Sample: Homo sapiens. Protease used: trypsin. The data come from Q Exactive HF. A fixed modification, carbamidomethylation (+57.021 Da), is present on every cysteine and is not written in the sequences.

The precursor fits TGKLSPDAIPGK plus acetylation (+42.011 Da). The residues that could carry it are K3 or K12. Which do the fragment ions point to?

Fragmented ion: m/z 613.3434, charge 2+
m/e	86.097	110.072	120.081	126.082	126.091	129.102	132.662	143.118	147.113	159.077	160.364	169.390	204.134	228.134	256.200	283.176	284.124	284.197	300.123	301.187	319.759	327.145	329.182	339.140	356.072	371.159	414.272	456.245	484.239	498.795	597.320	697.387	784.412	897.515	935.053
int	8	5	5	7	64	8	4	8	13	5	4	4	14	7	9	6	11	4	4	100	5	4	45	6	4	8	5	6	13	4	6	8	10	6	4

With the modification on K3 there is a fit to y2 at 204.134, y3 at 301.187 and b3 at 329.182; with it on K12 there is not. The modified site is K3, giving TGK(+42.01)LSPDAIPGK.

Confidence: near certain, 99%
Peaks accounted for:
147.11 → y1 +K
204.13 → y2 +G
301.19 → y3 +P
414.27 → y4 +I
697.39 → y7 +PDA
159.08 → b2 +TG
329.18 → b3 +K(+42.01)
129.10 → y1-H2O
283.18 → y3-H2O
228.13 → internal-GK(+42.01)
256.20 → internal-K(+42.01)L-CO
284.12 → internal-PDA
284.20 → internal-K(+42.01)L
371.16 → internal-SPDA
86.10 → imm(L/I)
126.09 → imm(K(ac)-NH3)
143.12 → imm(K(ac))